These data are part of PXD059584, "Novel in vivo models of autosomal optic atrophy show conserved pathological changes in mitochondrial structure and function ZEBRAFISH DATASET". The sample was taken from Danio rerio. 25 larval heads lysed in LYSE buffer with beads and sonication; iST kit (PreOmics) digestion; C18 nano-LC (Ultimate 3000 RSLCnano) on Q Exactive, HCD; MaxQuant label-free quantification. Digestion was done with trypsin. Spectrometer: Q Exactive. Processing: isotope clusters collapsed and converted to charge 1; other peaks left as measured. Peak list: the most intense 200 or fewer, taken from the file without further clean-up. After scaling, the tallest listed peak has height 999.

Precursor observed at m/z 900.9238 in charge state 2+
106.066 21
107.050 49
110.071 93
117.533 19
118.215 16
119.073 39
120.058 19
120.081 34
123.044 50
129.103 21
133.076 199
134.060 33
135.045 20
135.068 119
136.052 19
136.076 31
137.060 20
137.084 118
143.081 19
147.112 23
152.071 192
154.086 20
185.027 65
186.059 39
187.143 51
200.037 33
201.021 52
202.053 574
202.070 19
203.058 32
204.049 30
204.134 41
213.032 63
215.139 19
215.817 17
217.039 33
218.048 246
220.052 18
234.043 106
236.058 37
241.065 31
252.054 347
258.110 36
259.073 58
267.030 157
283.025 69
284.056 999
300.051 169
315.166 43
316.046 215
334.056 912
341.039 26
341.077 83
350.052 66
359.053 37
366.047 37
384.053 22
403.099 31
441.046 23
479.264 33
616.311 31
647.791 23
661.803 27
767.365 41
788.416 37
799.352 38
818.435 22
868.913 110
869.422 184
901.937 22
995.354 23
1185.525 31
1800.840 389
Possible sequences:
  FRM[Oxidation]TVFEEEHFQGK (confidence 90%)
Modified residues: oxidation on M3; Intensity explained: 11%; Bonds covered: 4 of 13; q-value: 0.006; Stretches of unproven order: F1-E9, F11-Q12
Fragment annotation: 110.071 imm H; 120.081 imm F; 129.103 y1-H2O; 147.112 y1; 204.134 y2; 315.166 y3-NH3; 479.264 y4; 616.311 y5; 661.803 b10++; 799.352 b12++; 1185.525 b9; 1800.840 precursor